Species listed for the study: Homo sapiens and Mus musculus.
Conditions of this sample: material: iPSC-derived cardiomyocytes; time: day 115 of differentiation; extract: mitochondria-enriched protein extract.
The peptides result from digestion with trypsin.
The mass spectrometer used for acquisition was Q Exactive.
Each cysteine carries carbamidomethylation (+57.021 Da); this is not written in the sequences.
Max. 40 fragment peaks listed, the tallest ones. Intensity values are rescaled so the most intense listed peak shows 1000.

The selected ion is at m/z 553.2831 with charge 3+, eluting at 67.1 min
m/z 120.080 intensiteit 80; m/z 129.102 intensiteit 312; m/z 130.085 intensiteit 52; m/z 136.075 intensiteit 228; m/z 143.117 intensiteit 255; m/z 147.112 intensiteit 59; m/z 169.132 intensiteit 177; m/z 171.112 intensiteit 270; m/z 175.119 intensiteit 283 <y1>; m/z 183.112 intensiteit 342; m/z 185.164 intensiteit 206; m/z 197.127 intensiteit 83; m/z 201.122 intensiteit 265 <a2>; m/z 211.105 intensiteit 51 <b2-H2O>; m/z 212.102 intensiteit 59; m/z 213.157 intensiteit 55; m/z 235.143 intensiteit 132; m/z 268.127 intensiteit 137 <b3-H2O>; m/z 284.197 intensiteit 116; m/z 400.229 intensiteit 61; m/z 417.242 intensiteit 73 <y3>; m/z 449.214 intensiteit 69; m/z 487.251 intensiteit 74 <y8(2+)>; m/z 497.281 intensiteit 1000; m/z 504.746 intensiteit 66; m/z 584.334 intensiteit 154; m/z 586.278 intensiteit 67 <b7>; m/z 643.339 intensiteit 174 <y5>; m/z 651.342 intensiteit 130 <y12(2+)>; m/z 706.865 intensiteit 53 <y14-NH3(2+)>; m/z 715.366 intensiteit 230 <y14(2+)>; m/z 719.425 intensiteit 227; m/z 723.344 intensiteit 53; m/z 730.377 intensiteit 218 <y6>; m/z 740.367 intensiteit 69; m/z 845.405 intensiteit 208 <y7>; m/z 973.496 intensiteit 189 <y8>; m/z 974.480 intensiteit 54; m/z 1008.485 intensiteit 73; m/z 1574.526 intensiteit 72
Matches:
1. EVGAGTAVKDSPEIER | firm, 99%
PTMs: none | Elemental formula: C69H116N20O27 | Matched intensity: 33% | Bonds covered: 9 of 15 | From protein: Nebulette (NEBL, O76041) | Organism: Homo sapiens | Observed mass: 1656.827 Da | Residues the ladder does not order: E1-V2, G3-A4, G5-A7, P12-E13, I14-E15